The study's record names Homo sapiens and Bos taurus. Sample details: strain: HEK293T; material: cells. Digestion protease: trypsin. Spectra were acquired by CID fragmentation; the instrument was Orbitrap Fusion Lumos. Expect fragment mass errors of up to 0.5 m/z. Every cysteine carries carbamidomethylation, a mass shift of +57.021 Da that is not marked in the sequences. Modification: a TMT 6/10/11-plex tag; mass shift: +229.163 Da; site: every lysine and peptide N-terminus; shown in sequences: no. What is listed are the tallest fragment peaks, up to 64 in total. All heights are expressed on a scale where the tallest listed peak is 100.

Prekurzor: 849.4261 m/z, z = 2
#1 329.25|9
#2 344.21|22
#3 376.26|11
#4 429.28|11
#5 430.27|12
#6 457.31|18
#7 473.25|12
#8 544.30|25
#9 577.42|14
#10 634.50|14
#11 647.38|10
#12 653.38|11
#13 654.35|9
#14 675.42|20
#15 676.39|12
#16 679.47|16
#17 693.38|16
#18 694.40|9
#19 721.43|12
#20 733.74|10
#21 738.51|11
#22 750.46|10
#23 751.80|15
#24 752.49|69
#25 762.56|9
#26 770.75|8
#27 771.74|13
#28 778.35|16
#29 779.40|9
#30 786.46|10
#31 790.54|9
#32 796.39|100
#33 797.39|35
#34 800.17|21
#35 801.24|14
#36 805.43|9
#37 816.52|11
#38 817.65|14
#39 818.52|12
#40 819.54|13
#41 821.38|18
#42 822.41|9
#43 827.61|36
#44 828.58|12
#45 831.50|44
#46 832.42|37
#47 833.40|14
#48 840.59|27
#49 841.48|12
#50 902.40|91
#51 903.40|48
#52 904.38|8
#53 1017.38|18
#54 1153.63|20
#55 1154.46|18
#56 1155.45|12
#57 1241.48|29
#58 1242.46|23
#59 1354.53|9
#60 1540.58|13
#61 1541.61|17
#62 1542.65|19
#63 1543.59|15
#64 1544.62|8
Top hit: NISHDTFGTTYGR
Match probability: 99%
Runners-up: n/a
Modified residues: only the fixed ones
Monoisotopic mass: 1696.8372 Da
Error: +0.3 ppm
Share of listed intensity explained: 41%
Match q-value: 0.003
Neutral mass: 1696.838 Da
Order taken from the database: T6-R13
Peak assignments: 344.21: b1, 429.28: a2, 457.31: b2, 544.30: b3, 653.38: a4, 778.35: b5-H2O, 796.39: b5, 797.39: b5 M+1, 840.59: prec-H2O²⁺, 902.40: y8, 903.40: y8 M+1, 1017.38: y9, 1154.46: y10, 1155.45: y10 M+1, 1241.48: y11, 1242.46: y11 M+1, 1354.53: y12